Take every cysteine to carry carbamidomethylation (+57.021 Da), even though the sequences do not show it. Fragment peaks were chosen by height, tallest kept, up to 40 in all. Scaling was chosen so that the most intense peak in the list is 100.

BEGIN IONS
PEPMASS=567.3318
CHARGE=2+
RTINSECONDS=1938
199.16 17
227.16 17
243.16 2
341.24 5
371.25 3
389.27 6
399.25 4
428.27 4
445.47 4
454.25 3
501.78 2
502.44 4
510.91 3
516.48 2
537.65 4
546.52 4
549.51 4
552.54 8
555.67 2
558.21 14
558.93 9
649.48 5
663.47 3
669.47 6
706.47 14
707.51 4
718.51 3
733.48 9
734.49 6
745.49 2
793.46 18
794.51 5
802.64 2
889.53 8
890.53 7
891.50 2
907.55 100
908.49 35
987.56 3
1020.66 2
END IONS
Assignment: LINSGFILEK (99%)
Molecular formula: C53H88N12O15
Theoretical neutral mass: 1132.6492 Da
Precursor error: -0.1 ppm
Matched intensity: 76%
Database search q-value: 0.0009
Source protein: Glutamine synthetase (glnA1, P9WN39)
Specificity: one end was not made by the enzyme
Order not shown by the fragments: L8-E9
Ions assigned: 389.27 -> y3; 502.44 -> y4; 649.48 -> y5; 706.47 -> y6; 793.46 -> y7; 907.55 -> y8; 454.25 -> y8++; 1020.66 -> y9; 510.91 -> y9++; 227.16 -> b2; 341.24 -> b3; 428.27 -> b4; 745.49 -> b7; 987.56 -> b9; 371.25 -> y3-H2O; 889.53 -> y8-H2O; 199.16 -> a2; 558.21 -> parent-H2O++; 707.51 -> y6 isotope; 794.51 -> y7 isotope; 908.49 -> y8 isotope

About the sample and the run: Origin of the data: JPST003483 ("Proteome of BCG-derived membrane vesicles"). Organism(s): Mycobacterium tuberculosis variant bovis BCG. The sample: strain: BCG; material: membrane vesicles; extract: SDS-PAGE in-gel tryptic digest. Digestion protease: trypsin. The spectra were recorded on LTQ Orbitrap Velos Pro. Low-resolution MS/MS; allow 0.5 m/z on fragment masses.